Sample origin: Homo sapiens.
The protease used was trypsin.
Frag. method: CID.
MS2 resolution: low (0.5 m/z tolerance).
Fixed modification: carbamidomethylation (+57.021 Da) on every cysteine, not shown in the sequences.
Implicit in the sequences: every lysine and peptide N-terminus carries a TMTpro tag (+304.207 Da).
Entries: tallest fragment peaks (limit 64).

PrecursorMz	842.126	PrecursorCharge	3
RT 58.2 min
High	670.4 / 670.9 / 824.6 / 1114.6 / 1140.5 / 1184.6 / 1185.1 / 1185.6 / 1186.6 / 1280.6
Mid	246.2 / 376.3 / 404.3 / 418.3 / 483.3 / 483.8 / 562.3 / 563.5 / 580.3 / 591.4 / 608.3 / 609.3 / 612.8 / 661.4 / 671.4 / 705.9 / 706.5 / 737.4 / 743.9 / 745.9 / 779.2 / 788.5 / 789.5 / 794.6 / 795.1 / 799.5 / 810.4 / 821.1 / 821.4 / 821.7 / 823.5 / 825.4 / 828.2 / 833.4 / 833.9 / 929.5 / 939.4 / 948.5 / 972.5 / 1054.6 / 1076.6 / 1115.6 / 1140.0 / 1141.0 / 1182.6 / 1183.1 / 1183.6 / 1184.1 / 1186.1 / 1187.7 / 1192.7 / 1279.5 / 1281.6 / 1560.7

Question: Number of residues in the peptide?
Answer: Length: 18 residues.

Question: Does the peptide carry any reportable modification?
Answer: Negative.

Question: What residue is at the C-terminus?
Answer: That is arginine (R).

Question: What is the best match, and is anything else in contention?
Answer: IKDCVDAPTQGTVLGDAR (confidence 0.99)

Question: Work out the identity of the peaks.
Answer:
246.2	y2 +AR
788.5	y8
1114.6	y11 +PTQ
1185.6	y12 +A
483.3	b3++ +IKD
612.8	b5++ +CV
670.4	b6++ +D
705.9	b7++ +A
1140.5	b16++
418.3	y4 or b1
948.5	b12++ or b3-NH3
1115.6	y11 13C

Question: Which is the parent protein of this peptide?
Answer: Large neutral amino acids transporter small subunit 3 (SLC43A1, O75387), residues 381 to 398.

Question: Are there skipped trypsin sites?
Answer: The missed-cleavage count is 1, with no cut after K2.

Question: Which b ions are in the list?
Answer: b3, b5, b6, b7 and b16.